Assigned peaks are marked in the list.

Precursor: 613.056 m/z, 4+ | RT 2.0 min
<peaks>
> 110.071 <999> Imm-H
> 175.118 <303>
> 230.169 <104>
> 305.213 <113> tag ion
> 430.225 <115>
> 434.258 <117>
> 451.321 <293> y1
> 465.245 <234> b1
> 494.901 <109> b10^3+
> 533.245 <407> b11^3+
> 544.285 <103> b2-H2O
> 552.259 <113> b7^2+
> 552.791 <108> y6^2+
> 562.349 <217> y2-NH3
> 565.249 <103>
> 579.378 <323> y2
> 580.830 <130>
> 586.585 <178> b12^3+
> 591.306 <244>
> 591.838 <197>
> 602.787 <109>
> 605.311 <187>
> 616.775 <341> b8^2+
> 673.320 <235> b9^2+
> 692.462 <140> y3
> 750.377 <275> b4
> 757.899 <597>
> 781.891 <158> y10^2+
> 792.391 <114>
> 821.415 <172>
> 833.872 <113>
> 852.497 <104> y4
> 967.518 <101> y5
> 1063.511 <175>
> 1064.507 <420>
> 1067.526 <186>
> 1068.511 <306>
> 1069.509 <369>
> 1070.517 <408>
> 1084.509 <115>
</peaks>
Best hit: [+304.2071]-C[+57.0215]PSTHSEELHDC[+57.0215]IQK[+304.2071] (prob. 0.99)
Modified residues: a TMTpro tag on the N-terminus, carbamidomethylation on C1, carbamidomethylation on C12 and a TMTpro tag on K15 | Matched intensity: 50% | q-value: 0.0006 | Protein: Glutamate--cysteine ligase regulatory subunit (GCLM, P48507) | Taxon: Homo sapiens | Observed mass: 2448.195 Da

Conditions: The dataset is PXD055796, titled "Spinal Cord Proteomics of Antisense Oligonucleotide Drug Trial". The specimen is from Homo sapiens. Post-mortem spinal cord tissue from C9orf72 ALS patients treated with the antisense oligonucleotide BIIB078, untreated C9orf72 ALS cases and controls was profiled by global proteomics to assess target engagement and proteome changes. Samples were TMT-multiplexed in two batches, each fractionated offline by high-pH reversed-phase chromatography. Sample conditions: run type: fraction series; material: spinal cord tissue; extract: high-pH reversed-phase peptide fraction; fraction: 55. Proteins were digested with trypsin. Setup: Orbitrap Astral, HCD.